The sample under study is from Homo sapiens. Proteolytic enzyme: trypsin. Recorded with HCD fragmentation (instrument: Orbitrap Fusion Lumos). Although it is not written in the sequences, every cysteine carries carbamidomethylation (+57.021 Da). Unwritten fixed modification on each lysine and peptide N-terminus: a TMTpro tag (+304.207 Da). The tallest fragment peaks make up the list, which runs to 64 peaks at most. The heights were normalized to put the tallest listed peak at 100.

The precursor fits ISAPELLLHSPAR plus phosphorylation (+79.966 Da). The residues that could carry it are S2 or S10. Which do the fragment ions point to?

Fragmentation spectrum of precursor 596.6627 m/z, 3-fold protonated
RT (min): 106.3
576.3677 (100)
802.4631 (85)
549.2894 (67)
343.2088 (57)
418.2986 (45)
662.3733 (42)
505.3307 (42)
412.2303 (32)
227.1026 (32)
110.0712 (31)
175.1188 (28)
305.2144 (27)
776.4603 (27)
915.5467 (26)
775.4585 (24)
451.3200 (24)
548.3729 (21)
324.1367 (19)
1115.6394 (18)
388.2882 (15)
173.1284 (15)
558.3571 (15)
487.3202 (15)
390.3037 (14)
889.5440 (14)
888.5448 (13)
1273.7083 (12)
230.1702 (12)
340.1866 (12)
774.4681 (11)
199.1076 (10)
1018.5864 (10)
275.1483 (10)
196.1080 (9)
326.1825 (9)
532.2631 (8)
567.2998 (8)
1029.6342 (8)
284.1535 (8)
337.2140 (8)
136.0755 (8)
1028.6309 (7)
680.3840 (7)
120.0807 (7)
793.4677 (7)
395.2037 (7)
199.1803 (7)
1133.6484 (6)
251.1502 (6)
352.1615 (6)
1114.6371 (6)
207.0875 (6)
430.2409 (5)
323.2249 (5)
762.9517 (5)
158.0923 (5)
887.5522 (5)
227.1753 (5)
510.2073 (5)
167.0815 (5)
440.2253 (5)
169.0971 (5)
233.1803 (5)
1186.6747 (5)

Modification site S10, peptide ISAPELLLHS(+79.97)PAR. Checked against b2 at 505.3307, b3 at 576.3677 and b5 at 802.4631: S10 fits, no fit for S2.

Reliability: confident
Peak assignments:
y1	175.1188
y3	343.2088
y4	510.2073
y5^2	324.1367
b1	418.2986
b2	505.3307
b3	576.3677
b5	802.4631
b6	915.5467
b7	1028.6309
y1-NH3	158.0923
y3-NH3	326.1825
y4-H3PO4	412.2303
y5-H3PO4	549.2894
y5-H3PO4^2	275.1483
y6-H3PO4	662.3733
y7-H3PO4	775.4585
y8-H3PO4	888.5448
y10-H3PO4	1114.6371
b2-H2O	487.3202
b3-H2O	558.3571
a1	390.3037
a3	548.3729
a5	774.4681
a6	887.5522
internal AP	169.0971
internal PE-CO	199.1076
internal LL-CO	199.1803
internal PE	227.1026
internal LL	227.1753
internal LH	251.1502
internal PEL	340.1866
immonium H	110.0712
whole tag	305.2144
y8-H3PO4 isotope	889.5440
b7 isotope	1029.6342